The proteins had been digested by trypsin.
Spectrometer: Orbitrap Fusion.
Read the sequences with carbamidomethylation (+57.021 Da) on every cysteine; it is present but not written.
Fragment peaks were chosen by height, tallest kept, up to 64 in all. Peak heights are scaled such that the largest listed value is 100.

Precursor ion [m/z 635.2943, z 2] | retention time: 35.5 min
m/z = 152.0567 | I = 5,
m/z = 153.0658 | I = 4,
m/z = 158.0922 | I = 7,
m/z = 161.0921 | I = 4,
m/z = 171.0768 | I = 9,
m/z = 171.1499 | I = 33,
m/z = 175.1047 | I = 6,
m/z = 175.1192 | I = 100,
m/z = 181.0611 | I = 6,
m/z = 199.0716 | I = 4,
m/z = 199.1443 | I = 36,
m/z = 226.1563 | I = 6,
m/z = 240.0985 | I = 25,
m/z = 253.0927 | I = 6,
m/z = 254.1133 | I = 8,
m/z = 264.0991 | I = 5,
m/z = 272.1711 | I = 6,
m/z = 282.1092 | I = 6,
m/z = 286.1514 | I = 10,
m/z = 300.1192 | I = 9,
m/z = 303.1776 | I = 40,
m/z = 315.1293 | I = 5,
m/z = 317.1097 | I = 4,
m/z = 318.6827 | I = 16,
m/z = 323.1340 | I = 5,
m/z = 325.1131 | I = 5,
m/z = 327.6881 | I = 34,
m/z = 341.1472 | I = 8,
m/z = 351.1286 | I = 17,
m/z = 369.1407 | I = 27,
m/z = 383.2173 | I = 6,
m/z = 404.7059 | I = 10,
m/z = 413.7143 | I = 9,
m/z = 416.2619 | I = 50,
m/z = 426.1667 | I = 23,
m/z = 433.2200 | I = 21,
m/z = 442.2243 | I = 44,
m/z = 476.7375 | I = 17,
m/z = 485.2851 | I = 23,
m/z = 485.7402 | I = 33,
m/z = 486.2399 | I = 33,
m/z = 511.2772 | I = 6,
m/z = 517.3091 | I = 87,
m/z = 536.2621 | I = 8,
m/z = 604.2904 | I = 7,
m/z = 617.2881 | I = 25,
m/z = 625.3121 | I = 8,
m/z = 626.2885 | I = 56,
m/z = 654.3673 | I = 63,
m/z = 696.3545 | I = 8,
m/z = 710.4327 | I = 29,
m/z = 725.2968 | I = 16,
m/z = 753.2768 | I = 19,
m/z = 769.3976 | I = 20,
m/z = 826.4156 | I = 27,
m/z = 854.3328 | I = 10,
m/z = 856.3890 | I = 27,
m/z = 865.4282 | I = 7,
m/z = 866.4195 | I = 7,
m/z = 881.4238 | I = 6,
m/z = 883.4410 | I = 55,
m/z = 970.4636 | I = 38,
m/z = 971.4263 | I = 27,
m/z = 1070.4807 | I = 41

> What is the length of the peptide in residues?
12 residues in total.

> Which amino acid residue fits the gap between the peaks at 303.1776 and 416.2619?
The distance between the peaks is 113.0843, which fits the residue mass of leucine or isoleucine (L/I), 113.0841.

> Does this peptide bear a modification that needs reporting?
Yes, it bears cyclisation to pyroglutamate on the N-terminus.

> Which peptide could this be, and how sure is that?
(-17.03)-QSTSGGDHTLQR - secure

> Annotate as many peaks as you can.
{"175.1192": "y(1)", "517.3091": "y(4)", "654.3673": "y(5)", "626.2885": "prec-H2O^2", "883.4410": "y(8)", "416.2619": "y(3)", "442.2243": "y(8)^2", "303.1776": "y(2)", "970.4636": "y(9)", "486.2399": "y(9)^2 M+1", "485.7402": "y(9)^2", "826.4156": "y(7)", "369.1407": "b(4)-H2O", "426.1667": "b(5)-H2O", "433.2200": "y(8)-H2O^2", "769.3976": "y(6)", "753.2768": "b(8)", "476.7375": "y(9)-H2O^2", "854.3328": "b(9)", "404.7059": "y(7)-H2O^2", "286.1514": "y(2)-NH3", "171.0768": "a(2)", "300.1192": "b(3)", "413.7143": "y(7)^2", "536.2621": "y(10)^2", "866.4195": "y(8)-NH3", "865.4282": "y(8)-H2O", "158.0922": "y(1)-NH3", "253.0927": "internal DH", "181.0611": "b(2)-H2O", "282.1092": "b(3)-H2O", "317.1097": "internal SGGD", "199.0716": "b(2)"}
Looks chimeric with: VVVDCANGAAHR [z=2] - b(2) 199.1443, y(3) 383.2173, y(5) 511.2772, y(7) 696.3545, y(8) 856.3890, y(10) 1070.4807